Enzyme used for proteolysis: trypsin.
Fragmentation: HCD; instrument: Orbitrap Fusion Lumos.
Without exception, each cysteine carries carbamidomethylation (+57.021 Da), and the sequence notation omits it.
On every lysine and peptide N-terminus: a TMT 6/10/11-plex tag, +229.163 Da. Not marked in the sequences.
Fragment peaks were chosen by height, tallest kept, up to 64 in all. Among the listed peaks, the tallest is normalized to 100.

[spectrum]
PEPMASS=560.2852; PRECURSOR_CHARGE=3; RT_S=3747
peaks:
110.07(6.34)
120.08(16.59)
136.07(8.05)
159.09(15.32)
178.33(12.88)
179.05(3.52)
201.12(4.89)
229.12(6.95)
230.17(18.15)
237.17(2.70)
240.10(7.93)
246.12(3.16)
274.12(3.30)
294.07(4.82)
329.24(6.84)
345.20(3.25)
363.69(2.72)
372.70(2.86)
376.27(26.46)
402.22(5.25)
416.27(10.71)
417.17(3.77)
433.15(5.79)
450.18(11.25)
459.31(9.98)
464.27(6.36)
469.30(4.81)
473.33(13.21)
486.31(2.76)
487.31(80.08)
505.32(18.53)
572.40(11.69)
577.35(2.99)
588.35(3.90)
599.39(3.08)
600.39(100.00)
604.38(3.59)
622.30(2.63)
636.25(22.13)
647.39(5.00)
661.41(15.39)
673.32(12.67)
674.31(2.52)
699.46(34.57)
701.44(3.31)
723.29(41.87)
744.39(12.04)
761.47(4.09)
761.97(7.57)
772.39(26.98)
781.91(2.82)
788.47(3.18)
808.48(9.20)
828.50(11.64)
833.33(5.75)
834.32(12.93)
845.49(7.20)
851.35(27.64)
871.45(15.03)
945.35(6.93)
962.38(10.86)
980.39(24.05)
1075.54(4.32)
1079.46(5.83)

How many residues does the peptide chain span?
12 residues.

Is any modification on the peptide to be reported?
No modifications to list.

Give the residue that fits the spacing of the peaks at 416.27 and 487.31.
Subtraction gives 71.04, which matches the residue mass of alanine (A) (71.04).

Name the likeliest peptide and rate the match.
VSAIVEQSWRDC
Confidence: very strong

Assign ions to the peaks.
ion	m/z
immonium W	159.09
y1	179.05
internal VE-CO	201.12
internal VE	229.12
whole tag	230.17
internal SW-CO	246.12
internal SW	274.12
y2	294.07
b1	329.24
b2	416.27
y6-H2O++	417.17
y3-NH3	433.15
y3	450.18
a3	459.31
b3-H2O	469.30
b3	487.31
a4	572.40
b4	600.39
y4	636.25
b5	699.46
y5	723.29
b6	828.50
y6-H2O	833.33
y6-NH3	834.32
y6	851.35
y7-H2O	962.38
y7	980.39
y8	1079.46